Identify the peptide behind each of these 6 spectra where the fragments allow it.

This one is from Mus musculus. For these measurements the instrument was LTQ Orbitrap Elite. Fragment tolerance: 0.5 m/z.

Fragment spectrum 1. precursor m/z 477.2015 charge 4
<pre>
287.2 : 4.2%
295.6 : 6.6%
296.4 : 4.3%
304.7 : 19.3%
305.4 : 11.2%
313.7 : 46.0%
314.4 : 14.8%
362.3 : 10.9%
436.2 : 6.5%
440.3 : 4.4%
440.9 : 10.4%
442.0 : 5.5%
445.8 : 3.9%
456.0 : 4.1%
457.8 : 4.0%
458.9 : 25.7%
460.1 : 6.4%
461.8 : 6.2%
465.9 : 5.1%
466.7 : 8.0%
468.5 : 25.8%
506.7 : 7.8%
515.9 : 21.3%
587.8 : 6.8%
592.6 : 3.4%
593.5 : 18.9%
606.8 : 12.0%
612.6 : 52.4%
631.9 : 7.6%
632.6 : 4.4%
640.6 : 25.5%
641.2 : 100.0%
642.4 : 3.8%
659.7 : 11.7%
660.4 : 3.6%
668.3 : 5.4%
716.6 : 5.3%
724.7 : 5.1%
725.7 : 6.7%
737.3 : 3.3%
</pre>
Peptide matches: no reliable match
Observed mass: 1904.777 Da

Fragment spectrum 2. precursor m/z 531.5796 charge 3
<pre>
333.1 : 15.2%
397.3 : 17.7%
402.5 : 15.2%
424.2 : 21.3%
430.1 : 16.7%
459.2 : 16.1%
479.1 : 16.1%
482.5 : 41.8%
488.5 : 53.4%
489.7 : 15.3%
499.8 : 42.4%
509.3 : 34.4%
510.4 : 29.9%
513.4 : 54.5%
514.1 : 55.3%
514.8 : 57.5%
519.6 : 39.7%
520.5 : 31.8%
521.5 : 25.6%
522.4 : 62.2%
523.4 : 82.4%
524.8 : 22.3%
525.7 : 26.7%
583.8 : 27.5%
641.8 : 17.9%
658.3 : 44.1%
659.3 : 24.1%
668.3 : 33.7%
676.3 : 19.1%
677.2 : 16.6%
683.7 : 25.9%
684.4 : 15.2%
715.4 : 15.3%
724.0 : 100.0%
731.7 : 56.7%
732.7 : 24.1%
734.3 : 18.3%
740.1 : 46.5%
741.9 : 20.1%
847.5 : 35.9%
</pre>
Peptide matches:
1. IETKIET(+79.97)AGLT(+79.97)EK | 30%
2. IET(+79.97)KIETAGLT(+79.97)EK | 15%
3. IET(+79.97)KIET(+79.97)AGLTEK | 10%
The fragments leave the site open.
Observed mass: 1591.717 Da
Annotated peaks (first sequence):
<pre>
333.1 : 15.2% none
397.3 : 17.7% none
402.5 : 15.2% none
424.2 : 21.3% none
430.1 : 16.7% none
459.2 : 16.1% none
479.1 : 16.1% none
482.5 : 41.8% none
488.5 : 53.4% none
489.7 : 15.3% none
499.8 : 42.4% none
509.3 : 34.4% none
510.4 : 29.9% none
513.4 : 54.5% none
514.1 : 55.3% none
514.8 : 57.5% none
519.6 : 39.7% none
520.5 : 31.8% none
521.5 : 25.6% none
522.4 : 62.2% none
523.4 : 82.4% none
524.8 : 22.3% none
525.7 : 26.7% precursor-H2O^3
583.8 : 27.5% none
641.8 : 17.9% none
658.3 : 44.1% none
659.3 : 24.1% none
668.3 : 33.7% none
676.3 : 19.1% none
677.2 : 16.6% none
683.7 : 25.9% none
684.4 : 15.2% none
715.4 : 15.3% none
724.0 : 100.0% b_12^2
731.7 : 56.7% none
732.7 : 24.1% none
734.3 : 18.3% none
740.1 : 46.5% y_12^2
741.9 : 20.1% none
847.5 : 35.9% none
</pre>

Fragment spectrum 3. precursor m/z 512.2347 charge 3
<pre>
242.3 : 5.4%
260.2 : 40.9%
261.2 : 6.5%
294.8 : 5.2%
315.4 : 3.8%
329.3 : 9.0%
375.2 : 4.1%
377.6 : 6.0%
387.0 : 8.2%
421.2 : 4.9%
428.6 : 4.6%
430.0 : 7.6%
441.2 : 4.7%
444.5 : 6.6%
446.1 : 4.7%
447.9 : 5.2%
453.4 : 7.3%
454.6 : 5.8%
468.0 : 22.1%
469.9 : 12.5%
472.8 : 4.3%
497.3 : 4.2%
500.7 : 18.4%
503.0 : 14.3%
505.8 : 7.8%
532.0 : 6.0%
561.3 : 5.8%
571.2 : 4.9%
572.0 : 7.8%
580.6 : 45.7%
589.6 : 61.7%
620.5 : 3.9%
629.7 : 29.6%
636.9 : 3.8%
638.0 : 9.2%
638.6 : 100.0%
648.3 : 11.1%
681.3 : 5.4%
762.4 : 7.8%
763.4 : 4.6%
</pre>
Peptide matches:
1. RKSS(+79.97)FSNSADDIK | 40%
2. RKS(+79.97)SFSNSADDIK | 35%
3. RKSSFS(+79.97)NSADDIK | 20%
The fragments leave the site open.
Observed mass: 1533.682 Da
Annotated peaks (first sequence):
<pre>
242.3 : 5.4% none
260.2 : 40.9% y_2
261.2 : 6.5% none
294.8 : 5.2% b_5-H3PO4^2
315.4 : 3.8% none
329.3 : 9.0% none
375.2 : 4.1% y_3
377.6 : 6.0% none
387.0 : 8.2% b_6^2
421.2 : 4.9% none
428.6 : 4.6% none
430.0 : 7.6% none
441.2 : 4.7% b_4-H3PO4
444.5 : 6.6% none
446.1 : 4.7% none
447.9 : 5.2% none
453.4 : 7.3% none
454.6 : 5.8% none
468.0 : 22.1% none
469.9 : 12.5% none
472.8 : 4.3% none
497.3 : 4.2% none
500.7 : 18.4% none
503.0 : 14.3% none
505.8 : 7.8% none
532.0 : 6.0% b_10-H3PO4^2
561.3 : 5.8% y_5
571.2 : 4.9% none
572.0 : 7.8% none
580.6 : 45.7% b_10^2
589.6 : 61.7% b_11-H3PO4^2
620.5 : 3.9% none
629.7 : 29.6% b_11-NH3^2 or b_11-H2O^2
636.9 : 3.8% none
638.0 : 9.2% none
638.6 : 100.0% b_11^2
648.3 : 11.1% y_6
681.3 : 5.4% none
762.4 : 7.8% y_7
763.4 : 4.6% y_7 isotope
</pre>

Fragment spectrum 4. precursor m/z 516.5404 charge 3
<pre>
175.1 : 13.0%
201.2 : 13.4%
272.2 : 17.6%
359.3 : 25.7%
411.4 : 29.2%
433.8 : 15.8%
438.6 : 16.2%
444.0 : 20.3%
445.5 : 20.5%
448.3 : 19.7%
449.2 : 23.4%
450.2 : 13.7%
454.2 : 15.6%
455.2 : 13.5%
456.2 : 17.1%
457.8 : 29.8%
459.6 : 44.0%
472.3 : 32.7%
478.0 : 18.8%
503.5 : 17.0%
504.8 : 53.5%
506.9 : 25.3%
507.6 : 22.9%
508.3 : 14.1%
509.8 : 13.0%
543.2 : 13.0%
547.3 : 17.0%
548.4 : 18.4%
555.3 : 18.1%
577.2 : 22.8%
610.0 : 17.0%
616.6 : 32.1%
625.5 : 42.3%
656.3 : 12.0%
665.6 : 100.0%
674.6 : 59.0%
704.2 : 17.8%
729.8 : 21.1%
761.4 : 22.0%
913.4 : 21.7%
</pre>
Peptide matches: unknown
Observed mass: 1546.599 Da

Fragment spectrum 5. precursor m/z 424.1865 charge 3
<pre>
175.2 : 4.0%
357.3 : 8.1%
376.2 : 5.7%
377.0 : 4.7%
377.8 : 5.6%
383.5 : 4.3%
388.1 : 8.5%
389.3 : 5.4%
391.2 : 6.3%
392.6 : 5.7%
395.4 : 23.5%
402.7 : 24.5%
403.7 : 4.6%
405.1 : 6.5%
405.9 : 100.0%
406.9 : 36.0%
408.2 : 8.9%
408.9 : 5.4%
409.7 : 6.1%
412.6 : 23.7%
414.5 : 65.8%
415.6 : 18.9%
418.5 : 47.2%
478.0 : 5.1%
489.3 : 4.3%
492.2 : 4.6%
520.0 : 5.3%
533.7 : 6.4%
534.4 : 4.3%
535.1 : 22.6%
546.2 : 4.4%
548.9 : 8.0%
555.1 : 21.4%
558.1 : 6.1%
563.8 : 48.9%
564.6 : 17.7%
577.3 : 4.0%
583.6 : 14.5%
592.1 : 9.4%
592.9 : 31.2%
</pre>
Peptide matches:
1. RTGKPHAS(+79.97)T(+79.97)R | 65%
2. RT(+79.97)GKPHAS(+79.97)TR | 10%
3. RT(+79.97)GKPHAST(+79.97)R | 5%
The fragments leave the site open.
Observed mass: 1269.538 Da
Annotated peaks (first sequence):
<pre>
175.2 : 4.0% y_1
357.3 : 8.1% y_5-H2O^2
376.2 : 5.7% none
377.0 : 4.7% none
377.8 : 5.6% none
383.5 : 4.3% none
388.1 : 8.5% none
389.3 : 5.4% none
391.2 : 6.3% none
392.6 : 5.7% none
395.4 : 23.5% none
402.7 : 24.5% none
403.7 : 4.6% none
405.1 : 6.5% none
405.9 : 100.0% none
406.9 : 36.0% none
408.2 : 8.9% none
408.9 : 5.4% none
409.7 : 6.1% none
412.6 : 23.7% none
414.5 : 65.8% y_6^2
415.6 : 18.9% none
418.5 : 47.2% precursor-H2O^3
478.0 : 5.1% none
489.3 : 4.3% none
492.2 : 4.6% none
520.0 : 5.3% none
533.7 : 6.4% none
534.4 : 4.3% none
535.1 : 22.6% none
546.2 : 4.4% none
548.9 : 8.0% b_9^2 or y_9-H2O^2
555.1 : 21.4% none
558.1 : 6.1% none
563.8 : 48.9% none
564.6 : 17.7% none
577.3 : 4.0% none
583.6 : 14.5% none
592.1 : 9.4% none
592.9 : 31.2% none
</pre>

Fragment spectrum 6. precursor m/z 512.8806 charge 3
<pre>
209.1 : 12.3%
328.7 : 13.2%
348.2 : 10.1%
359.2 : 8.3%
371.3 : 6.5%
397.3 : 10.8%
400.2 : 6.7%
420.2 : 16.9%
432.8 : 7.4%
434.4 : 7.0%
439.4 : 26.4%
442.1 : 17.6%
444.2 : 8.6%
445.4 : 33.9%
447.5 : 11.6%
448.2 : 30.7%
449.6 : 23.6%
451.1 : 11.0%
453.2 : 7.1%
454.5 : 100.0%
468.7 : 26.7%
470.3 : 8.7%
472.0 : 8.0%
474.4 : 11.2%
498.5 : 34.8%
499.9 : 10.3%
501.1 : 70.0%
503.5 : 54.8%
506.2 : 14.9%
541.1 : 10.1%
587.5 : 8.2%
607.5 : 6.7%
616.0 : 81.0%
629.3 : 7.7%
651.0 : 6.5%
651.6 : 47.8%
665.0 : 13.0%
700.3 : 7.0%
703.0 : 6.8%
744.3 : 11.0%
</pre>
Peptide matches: unassigned
Observed mass: 1535.620 Da